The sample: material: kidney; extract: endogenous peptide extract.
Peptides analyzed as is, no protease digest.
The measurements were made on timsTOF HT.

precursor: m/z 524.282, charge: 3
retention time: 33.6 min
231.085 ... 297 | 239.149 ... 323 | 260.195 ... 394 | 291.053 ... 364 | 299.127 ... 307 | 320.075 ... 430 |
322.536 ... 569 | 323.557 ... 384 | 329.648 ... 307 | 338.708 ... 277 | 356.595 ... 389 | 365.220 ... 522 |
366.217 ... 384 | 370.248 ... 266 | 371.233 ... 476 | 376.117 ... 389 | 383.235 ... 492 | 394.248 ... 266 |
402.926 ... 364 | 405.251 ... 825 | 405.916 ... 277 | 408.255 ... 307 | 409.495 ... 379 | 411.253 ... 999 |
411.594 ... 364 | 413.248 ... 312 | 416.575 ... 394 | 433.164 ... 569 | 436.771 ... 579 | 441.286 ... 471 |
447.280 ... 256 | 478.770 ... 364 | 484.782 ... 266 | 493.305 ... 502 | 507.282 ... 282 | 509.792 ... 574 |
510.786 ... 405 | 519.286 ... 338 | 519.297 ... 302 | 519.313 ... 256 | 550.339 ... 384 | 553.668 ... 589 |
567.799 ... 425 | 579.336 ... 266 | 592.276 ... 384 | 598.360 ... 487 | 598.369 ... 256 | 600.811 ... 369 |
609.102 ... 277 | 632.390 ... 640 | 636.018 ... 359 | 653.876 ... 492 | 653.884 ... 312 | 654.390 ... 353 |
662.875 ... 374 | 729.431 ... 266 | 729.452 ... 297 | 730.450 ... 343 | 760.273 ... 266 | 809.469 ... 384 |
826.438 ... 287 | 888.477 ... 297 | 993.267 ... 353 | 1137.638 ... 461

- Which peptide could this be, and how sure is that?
  DMEPLKGAPLMQKI
Posterior probability: 99%

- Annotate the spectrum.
  260.20 is y2; 519.30 is y4; 632.39 is y5; 729.43 is y6; 365.22 is y6²⁺; 493.31 is y9²⁺; 598.37 is y11²⁺; 662.88 is y12²⁺; 376.12 is b3; 371.23 is y3-NH3; 484.78 is y9-NH3²⁺; 653.88 is y12-H2O²⁺; 654.39 is y12-H2O²⁺ M+1